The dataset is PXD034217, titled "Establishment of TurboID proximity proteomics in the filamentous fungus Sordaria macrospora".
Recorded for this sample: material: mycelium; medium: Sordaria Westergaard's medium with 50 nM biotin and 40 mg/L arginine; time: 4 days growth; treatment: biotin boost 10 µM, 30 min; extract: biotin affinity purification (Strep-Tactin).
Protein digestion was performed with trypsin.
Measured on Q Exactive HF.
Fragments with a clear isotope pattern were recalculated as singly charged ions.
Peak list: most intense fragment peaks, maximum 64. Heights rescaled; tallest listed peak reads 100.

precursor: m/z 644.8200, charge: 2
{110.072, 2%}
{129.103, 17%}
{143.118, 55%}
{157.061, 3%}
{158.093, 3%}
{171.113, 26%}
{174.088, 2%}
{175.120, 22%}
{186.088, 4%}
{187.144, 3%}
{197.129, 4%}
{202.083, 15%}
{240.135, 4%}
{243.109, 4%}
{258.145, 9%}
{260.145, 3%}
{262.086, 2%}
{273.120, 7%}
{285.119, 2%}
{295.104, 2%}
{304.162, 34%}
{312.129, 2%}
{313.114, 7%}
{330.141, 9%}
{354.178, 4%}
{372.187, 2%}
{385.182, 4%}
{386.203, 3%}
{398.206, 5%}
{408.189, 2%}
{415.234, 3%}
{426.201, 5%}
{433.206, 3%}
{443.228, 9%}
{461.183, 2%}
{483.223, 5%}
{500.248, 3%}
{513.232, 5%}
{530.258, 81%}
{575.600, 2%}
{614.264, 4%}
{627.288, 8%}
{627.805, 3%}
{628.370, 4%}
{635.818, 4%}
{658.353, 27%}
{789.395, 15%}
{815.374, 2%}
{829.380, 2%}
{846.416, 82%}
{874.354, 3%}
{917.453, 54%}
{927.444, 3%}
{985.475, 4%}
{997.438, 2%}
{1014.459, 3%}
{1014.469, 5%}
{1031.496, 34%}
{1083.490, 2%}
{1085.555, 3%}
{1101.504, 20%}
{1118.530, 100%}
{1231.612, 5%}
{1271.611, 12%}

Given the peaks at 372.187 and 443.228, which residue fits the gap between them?
The difference is 71.041, which corresponds to alanine (A), residue mass 71.037.

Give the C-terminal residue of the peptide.
Arginine, R.

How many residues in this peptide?
Residue count: 12.

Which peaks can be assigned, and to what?
a2: 143.118
y1-NH3: 158.093
b2: 171.113
SN-CO internal: 174.088
y1: 175.120
NA internal: 186.088
SN internal: 202.083
b3-H2O: 240.135
NAG internal: 243.109
b3: 258.145
MK internal: 260.145
SNA internal: 273.120
y2: 304.162
SNAG internal: 330.141
b4-H2O: 354.178
b4: 372.187
ISNA internal: 386.203
b5-NH3: 426.201
y3: 433.206
b5: 443.228
b6-NH3: 483.223
b6: 500.248
y4-NH3: 513.232
y4: 530.258
b7-NH3: 614.264
precursor-H2O^2+: 635.818
y5: 658.353
y6: 789.395
y7: 846.416
y8: 917.453
b10: 985.475
y9-NH3: 1014.469
y9: 1031.496
y10-NH3: 1101.504
y10: 1118.530
y11: 1231.612

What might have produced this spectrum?
GISNAGMKPEER (prob. 0.99)

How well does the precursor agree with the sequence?
The calculated m/z is 644.8193, so the error is +1.0 ppm.

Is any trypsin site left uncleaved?
No missed sites.

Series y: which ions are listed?
y1, y2, y3, y4, y5, y6, y7, y8, y9, y10 and y11.